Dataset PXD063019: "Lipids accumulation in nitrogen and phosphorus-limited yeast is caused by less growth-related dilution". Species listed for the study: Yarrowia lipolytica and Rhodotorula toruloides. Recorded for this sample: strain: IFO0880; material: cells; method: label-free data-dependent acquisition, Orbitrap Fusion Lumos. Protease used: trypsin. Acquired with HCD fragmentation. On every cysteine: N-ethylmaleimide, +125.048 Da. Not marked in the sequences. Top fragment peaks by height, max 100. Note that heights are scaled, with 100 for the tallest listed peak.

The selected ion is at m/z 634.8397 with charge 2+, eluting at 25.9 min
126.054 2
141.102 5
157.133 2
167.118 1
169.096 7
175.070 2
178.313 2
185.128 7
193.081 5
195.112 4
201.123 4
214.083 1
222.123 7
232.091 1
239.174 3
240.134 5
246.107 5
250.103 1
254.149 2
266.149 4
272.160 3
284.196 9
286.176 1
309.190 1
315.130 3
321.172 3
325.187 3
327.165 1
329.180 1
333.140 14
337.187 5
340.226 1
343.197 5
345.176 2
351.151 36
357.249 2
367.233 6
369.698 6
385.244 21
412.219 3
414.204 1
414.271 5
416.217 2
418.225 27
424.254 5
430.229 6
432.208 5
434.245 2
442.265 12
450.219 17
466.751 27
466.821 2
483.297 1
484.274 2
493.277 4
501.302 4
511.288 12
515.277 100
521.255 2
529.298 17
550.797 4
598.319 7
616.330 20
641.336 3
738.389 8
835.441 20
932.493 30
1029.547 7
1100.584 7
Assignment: APAPPPPPPASNR
Conf.: very strong, 99%
PTMs: none
Molecular formula: C57H89N17O16
Mass error: -1.9 ppm
Matched intensity: 51%
Cleavages seen: 6 of 12
Observed mass: 1267.665 Da
Fragment ions:
- a2, 141.102
- int PP-CO, 167.118
- b2, 169.096
- int PP, 195.112
- b3-H2O, 222.123
- b3, 240.134
- int PAP, 266.149
- a4, 309.190
- y6 2+, 321.172
- b4, 337.187
- y7 2+, 369.698
- y8 2+, 418.225
- y9 2+, 466.751
- y10 2+, 515.277
- y11 2+, 550.797
- y6, 641.336
- y7, 738.389
- y8, 835.441
- y9, 932.493
- y10, 1029.547
- y11, 1100.584